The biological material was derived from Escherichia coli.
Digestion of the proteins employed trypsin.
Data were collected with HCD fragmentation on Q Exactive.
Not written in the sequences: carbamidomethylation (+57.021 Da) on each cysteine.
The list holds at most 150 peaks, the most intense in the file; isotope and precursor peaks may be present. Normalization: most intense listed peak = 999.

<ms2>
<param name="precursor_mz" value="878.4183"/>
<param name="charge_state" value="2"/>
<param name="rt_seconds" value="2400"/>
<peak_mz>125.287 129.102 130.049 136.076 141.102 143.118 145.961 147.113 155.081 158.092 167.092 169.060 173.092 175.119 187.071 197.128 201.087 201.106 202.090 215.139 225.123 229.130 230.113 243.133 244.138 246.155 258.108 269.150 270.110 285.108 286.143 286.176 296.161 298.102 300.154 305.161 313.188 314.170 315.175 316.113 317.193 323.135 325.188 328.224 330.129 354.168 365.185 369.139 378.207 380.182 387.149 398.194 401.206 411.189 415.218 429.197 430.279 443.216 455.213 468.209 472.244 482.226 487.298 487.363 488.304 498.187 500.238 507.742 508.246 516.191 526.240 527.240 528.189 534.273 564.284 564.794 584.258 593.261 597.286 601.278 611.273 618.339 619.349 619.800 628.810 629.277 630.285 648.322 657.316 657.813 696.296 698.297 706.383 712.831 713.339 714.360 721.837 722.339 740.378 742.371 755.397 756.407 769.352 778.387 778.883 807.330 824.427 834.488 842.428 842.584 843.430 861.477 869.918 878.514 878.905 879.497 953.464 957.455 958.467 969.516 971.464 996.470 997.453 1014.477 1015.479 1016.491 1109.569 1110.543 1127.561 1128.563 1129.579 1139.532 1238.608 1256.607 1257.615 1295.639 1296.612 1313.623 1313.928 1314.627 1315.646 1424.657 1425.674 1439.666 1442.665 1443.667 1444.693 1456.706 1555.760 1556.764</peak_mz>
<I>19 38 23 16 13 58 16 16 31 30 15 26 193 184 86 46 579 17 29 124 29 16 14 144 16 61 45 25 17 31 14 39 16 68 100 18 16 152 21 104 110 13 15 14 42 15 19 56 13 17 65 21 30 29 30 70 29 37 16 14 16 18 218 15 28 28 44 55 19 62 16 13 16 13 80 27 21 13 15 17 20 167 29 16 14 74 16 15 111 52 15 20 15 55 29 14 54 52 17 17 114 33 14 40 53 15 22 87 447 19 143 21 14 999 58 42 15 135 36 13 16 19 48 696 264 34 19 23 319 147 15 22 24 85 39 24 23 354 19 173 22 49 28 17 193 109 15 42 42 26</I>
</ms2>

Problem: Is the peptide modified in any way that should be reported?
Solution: No modifications to list.

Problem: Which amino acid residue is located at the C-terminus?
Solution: Arginine (R).

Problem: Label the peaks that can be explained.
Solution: y1 (175.119) | y2 (246.155) | y3 (317.193) | y4 (430.279) | y5 (487.298) | y6 (618.339) | y7 (755.397) | y8 (842.428) | y9 (957.455) | y10 (1014.477) | y10 2+ (507.742) | y11 (1127.561) | y11 2+ (564.284) | y12 (1256.607) | y12 2+ (628.810) | y13 (1313.623) | y13 2+ (657.316) | y14 (1442.665) | y14 2+ (721.837) | y15 (1555.760) | b2 (201.087) | b3 (314.170) | b4 (443.216) | b5 (500.238) | b6 (629.277) | y1-NH3 (158.092) | y2-NH3 (229.130) | y10-H2O (996.470) | y10-NH3 (997.453) | y11-NH3 (1110.543) | y12-H2O 2+ (619.800) | y14-H2O (1424.657) | y14-H2O 2+ (712.831) | b3-H2O (296.161) | b5-H2O (482.226) | a2 (173.092) | a3 (286.176) | a4 (415.218) | a6 (601.278) | internal EG-H2O (169.060) | internal EG (187.071) | internal EI-CO (215.139) | internal EI-H2O (225.123) | internal EI (243.133) | internal EGE-H2O (298.102) | internal IEG (300.154) | internal GLAA (313.188) | internal EGE (316.113) | internal EIEG (429.197) | b2 iso1 (202.090) | internal EI iso1 (244.138) | b3 iso1 (315.175) | y5 iso1 (488.304) | y10 2+ iso1 (508.246) | y6 iso1 (619.349) | b6 iso1 (630.285) | y13 2+ iso1 (657.813) | y14-H2O 2+ iso1 (713.339) | y14 2+ iso1 (722.339) | y7 iso1 (756.407) | y8 iso1 (843.430) | y9 iso1 (958.467) | y10 iso1 (1015.479) | y10 iso2 (1016.491) | y11 iso1 (1128.563) | y12 iso1 (1257.615) | y13 iso1 (1314.627) | y14 iso1 (1443.667) | y15 iso1 (1556.764)

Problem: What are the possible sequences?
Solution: AEIEGEIGDSHMGLAAR
Certainty: 99%

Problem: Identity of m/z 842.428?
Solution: The m/z 842.428 peak is y8, meaning the last 8 residues (SHMGLAAR), charge 1+.